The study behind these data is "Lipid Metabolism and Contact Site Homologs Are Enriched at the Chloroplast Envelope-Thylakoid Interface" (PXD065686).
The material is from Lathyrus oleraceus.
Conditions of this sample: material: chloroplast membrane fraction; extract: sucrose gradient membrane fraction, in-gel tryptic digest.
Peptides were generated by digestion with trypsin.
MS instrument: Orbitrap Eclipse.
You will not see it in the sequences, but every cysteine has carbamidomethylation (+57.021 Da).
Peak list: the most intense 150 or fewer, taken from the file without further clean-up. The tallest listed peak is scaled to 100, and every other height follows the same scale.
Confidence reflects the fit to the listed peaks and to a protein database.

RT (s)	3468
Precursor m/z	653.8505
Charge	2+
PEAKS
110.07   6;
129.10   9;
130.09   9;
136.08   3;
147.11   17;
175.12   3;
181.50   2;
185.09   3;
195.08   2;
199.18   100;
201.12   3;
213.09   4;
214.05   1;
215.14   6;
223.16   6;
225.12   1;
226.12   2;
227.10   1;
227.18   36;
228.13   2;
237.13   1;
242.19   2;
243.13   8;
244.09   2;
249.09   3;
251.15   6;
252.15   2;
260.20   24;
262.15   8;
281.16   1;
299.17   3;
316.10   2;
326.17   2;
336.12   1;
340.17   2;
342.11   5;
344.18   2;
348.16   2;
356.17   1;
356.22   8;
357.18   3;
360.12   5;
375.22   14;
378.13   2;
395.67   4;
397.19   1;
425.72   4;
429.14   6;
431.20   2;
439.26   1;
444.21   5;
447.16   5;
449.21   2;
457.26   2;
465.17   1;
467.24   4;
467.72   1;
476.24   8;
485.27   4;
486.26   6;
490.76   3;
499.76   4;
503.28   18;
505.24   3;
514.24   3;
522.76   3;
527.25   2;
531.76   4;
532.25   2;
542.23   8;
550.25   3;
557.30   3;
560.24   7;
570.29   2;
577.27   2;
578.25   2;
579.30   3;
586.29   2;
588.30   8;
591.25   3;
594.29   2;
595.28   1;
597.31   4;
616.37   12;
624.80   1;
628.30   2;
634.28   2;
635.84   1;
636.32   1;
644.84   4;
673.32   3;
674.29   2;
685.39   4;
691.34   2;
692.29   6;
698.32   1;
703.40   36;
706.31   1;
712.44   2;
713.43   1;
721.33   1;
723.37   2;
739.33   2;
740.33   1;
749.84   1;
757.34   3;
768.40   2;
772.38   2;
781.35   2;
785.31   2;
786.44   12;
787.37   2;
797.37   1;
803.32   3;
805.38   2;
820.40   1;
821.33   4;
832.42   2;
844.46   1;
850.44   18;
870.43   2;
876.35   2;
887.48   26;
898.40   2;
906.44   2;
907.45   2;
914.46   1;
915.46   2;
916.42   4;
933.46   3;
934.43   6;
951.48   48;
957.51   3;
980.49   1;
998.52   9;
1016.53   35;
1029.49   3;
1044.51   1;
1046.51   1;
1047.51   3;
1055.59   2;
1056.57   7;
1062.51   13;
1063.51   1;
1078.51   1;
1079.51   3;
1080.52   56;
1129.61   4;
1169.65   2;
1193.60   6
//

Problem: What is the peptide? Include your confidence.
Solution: LLETM[Oxidation]SLQDIK 99%

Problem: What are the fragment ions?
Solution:
* 147.11 = y1
* 260.20 = y2
* 375.22 = y3
* 503.28 = y4
* 616.37 = y5
* 703.40 = y6
* 850.44 = y7
* 425.72 = y7(2+)
* 951.48 = y8
* 476.24 = y8(2+)
* 1080.52 = y9
* 1193.60 = y10
* 597.31 = y10(2+)
* 227.18 = b2
* 356.22 = b3
* 457.26 = b4
* 691.34 = b6
* 1047.51 = b9
* 129.10 = y1-18
* 130.09 = y1-17
* 242.19 = y2-18
* 485.27 = y4-18
* 486.26 = y4-17
* 685.39 = y6-18
* 786.44 = y7-64
* 832.42 = y7-18
* 887.48 = y8-64
* 467.24 = y8-18(2+)
* 1016.53 = y9-64
* 1062.51 = y9-18
* 531.76 = y9-18(2+)
* 1129.61 = y10-64
* 588.30 = y10-18(2+)
* 439.26 = b4-18
* 586.29 = b5-18
* 673.32 = b6-18
* 914.46 = b8-18
* 1029.49 = b9-18
* 199.18 = a2
* 644.84 = p-18(2+)
* 201.12 = int(SL)
* 215.14 = int(LE-28)
* 225.12 = int(LE-18)
* 243.13 = int(LE)
* 244.09 = int(QD)
* 249.09 = int(TM[Oxidation])
* 326.17 = int(LET-18)
* 344.18 = int(LET)
* 348.16 = int(M[Oxidation]SL)
* 357.18 = int(LQD)
* 360.12 = int(ETM[Oxidation]-18)
* 378.13 = int(ETM[Oxidation])
* 444.21 = int(SLQD)
* 449.21 = int(TM[Oxidation]SL)
* 465.17 = int(ETM[Oxidation]S)

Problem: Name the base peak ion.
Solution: The peak at m/z 199.18 is assigned to a2, which represents the first 2 residues (LL), charge 1+, minus CO.

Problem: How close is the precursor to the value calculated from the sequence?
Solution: The calculated m/z is 653.8498, so the error is +1.1 ppm.

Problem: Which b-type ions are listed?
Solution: b2, b3, b4, b6 and b9.

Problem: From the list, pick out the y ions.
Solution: y1, y2, y3, y4, y5, y6, y7, y8, y9 and y10.